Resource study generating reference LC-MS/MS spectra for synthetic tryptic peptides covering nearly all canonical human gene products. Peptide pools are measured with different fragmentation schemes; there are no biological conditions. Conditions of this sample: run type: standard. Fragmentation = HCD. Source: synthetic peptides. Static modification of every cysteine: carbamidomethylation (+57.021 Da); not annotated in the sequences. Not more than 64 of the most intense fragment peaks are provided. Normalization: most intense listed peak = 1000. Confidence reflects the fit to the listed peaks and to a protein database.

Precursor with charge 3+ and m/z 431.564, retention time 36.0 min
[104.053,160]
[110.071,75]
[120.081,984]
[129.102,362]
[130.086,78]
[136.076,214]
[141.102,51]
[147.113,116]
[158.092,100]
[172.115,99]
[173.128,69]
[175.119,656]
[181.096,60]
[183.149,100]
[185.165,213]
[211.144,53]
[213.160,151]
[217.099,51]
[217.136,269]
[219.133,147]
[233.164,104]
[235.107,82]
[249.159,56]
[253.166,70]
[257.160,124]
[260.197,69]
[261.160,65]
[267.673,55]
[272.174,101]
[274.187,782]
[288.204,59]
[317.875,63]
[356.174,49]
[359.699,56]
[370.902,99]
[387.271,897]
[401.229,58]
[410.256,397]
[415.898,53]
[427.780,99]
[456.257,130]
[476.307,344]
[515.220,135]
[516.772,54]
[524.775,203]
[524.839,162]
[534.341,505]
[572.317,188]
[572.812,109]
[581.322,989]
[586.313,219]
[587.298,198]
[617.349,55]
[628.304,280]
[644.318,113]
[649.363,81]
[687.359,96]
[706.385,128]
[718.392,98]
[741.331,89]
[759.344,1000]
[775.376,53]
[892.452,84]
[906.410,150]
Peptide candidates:
  MLRADGDFLVR	very high
Chemical formula: C56H93N17O16S
Monoisotopic mass: 1291.6707 Da
Intensity explained: 67%
Bond coverage: 9 of 10
Residues the ladder does not order: A4-D5
Peaks accounted for:
imm. M: 104.053
imm. F: 120.081
y1-NH3+: 158.092
y1+: 175.119
internal LV-CO: 185.165
internal LV: 213.160
a2+: 217.136
internal FL-CO: 233.164
y2-NH3+: 257.160
internal FL: 261.160
y4++: 267.673
y2+: 274.187
y3+: 387.271
b3+: 401.229
internal LRAD: 456.257
y9++: 524.775
y4+: 534.341
y10-H2O++: 572.317
y10-NH3++: 572.812
y10++: 581.322
b5+: 587.298
b6+: 644.318
y5+: 649.363
y6+: 706.385
b7-H2O+: 741.331
b7+: 759.344
y8+: 892.452
b8+: 906.410